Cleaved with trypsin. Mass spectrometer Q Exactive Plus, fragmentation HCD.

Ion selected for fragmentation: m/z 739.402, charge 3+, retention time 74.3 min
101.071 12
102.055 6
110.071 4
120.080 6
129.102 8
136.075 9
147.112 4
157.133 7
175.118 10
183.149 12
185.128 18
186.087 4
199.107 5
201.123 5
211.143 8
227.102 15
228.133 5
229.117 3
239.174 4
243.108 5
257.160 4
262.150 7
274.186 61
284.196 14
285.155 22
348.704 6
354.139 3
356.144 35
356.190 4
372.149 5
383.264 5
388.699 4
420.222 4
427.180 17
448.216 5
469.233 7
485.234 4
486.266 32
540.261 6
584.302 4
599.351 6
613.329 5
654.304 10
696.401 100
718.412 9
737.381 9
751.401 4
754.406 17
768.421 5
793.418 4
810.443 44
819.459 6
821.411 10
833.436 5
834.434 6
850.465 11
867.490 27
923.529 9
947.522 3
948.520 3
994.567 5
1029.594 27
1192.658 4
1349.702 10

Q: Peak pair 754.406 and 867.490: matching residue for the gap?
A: It works out to 113.084, which fits leucine or isoleucine (L/I) (residue mass 113.084).

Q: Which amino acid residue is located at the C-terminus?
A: R (arginine).

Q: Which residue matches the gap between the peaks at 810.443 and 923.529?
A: Between the peaks lies a gap of 113.086, matching leucine or isoleucine (L/I), for which the residue mass is 113.084.

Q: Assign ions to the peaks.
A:
101.071 immonium Q
102.055 immonium E
157.133 a2+
175.118 y1+
183.149 int(LP-CO)
185.128 b2+
199.107 int(PE-CO)
201.123 int(VE-CO)
211.143 int(LP)
227.102 int(PE)
228.133 int(LN)
229.117 int(VE)
243.108 int(NQ)
257.160 y2-NH3+
274.186 y2+
284.196 b3+
348.704 y6++
354.139 int(ENQ-H2O)
356.144 int(PEE)
356.190 int(NQL)
372.149 int(ENQ)
383.264 b4+
427.180 int(PEEA)
485.234 int(ENQL)
486.266 y4+
540.261 int(PEEAL)
599.351 y5+
654.304 int(PEEALN)
696.401 y6+
737.381 b7-NH3+
754.406 b7+
793.418 y7-NH3+
810.443 y7+
850.465 b8-NH3+
867.490 b8+
923.529 y8+
947.522 b9-NH3+
948.520 b9-NH3+ M+1
994.567 y9+
1349.702 y12+

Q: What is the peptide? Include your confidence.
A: IAVVENQLPEEALNPLPDVR [99%]